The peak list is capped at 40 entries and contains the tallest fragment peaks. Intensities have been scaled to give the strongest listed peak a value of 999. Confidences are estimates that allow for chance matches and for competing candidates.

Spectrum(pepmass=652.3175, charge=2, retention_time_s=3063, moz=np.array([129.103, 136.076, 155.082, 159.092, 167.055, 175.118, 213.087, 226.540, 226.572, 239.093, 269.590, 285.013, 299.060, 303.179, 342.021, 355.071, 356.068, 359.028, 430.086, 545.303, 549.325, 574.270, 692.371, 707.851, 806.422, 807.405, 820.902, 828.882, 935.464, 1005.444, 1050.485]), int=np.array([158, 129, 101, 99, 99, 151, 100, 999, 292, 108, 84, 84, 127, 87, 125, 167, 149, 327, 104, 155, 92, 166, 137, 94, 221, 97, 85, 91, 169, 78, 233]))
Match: VGPDENFLEQR (prob. 99%)
Calculated mass: 1302.6204 Da
Error: +0.0 ppm
Share of listed intensity explained: 29%
Bonds covered: 8 of 10
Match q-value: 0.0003
Order not fixed by the main ion series: V1-G2, L8-E9
Fragment matches: 129.103 is a2; 175.118 is y1; 303.179 is y2; 545.303 is y4; 574.270 is y9++; 692.371 is y5; 806.422 is y6; 935.464 is y7; 1050.485 is y8

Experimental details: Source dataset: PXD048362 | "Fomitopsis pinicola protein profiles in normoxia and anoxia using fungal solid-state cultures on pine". The sample analysed here came from Fomitopsis pinicola. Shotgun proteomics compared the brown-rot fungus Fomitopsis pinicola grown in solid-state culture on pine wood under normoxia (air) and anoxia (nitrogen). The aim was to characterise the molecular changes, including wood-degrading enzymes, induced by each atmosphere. Digestion was done with trypsin. Acquisition instrument: Orbitrap Exploris 480.